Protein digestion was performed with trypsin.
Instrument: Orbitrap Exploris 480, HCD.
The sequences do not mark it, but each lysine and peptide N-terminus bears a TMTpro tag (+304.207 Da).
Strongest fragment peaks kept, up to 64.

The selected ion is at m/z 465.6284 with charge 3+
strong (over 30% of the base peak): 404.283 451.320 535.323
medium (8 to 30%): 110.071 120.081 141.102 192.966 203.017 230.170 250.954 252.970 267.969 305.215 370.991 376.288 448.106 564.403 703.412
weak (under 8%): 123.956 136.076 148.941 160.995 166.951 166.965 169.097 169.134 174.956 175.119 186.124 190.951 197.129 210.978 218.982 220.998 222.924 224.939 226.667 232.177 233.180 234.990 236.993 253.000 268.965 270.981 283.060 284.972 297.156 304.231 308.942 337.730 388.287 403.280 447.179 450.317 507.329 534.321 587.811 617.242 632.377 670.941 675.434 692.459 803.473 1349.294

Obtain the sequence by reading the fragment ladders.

The precursor sits at m/z 465.6284 with charge 3+, so the neutral mass is 1393.863 Da.

y ions, from the C-terminus, starting at water plus a proton (19.018):
y1 451.320: +432.302 = K(+304.21)
y2 564.403: +113.083 = L/I
y3 692.459: +128.056 = Q
The gap from the last y ion to the whole peptide (MH+) is 702.41, which corresponds to an unresolved gap

b ladder from the N-terminus, baseline proton = 1.007:
b1 404.283: +403.276 = V with the terminal +304.21
b2 535.323: +131.040 = M
b3 632.377: +97.054 = P
b4 703.412: +71.035 = A
MH+ minus water minus the last b ion: 673.45 = an unresolved gap

The match is the peptide VMPAQLK. Its calculated mass is 1393.861 Da. The steps do not tell L from I, so the letters chosen there are not shown by the ladders.

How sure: near certain, 99%
Annotated peaks: 535.323 -> b(2), 404.283 -> b(1), 451.320 -> y(1), 564.403 -> y(2), 305.215 -> intact tag, 376.288 -> a(1), 703.412 -> b(4), 141.102 -> internal-PA-CO, 507.329 -> a(2), 675.434 -> y(3)-NH3, 169.097 -> internal-PA, 297.156 -> internal-PAQ, 632.377 -> b(3), 692.459 -> y(3)